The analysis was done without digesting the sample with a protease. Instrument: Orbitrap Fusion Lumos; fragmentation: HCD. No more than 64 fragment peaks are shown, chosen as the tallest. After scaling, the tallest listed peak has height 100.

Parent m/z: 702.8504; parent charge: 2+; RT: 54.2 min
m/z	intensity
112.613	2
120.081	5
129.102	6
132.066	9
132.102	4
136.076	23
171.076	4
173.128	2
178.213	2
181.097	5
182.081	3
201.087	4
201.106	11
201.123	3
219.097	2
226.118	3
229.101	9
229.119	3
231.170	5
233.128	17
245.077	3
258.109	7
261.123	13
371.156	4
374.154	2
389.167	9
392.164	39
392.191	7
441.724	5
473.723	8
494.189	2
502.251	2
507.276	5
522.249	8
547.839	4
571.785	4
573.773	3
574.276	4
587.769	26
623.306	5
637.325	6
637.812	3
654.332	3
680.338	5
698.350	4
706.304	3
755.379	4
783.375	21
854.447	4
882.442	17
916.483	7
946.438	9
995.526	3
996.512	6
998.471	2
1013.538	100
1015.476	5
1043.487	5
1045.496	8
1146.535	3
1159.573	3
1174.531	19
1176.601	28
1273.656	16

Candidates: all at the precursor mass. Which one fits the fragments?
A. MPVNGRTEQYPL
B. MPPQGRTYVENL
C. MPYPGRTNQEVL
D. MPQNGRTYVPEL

Candidate C: MPYPGRTNQEVL. b and y ion matches: 5 for A, 6 for B, 13 for C and 5 for D.

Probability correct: 99%
Ions assigned: 132.102 y1, 231.170 y2, 916.483 y8, 1013.538 y9, 507.276 y9++, 1176.601 y10, 1273.656 y11, 637.325 y11++, 229.101 b2, 392.164 b3, 1045.496 b9, 1174.531 b10, 587.769 b10++, 995.526 y9-H2O, 996.512 y9-NH3, 1159.573 y10-NH3, 374.154 b3-H2O, 201.106 a2, 1146.535 a10, 201.123 internal EV-CO, 229.119 internal EV, 233.128 internal PY-CO, 258.109 internal QE, 261.123 internal PY, 654.332 internal PGRTNQ, 136.076 immonium Y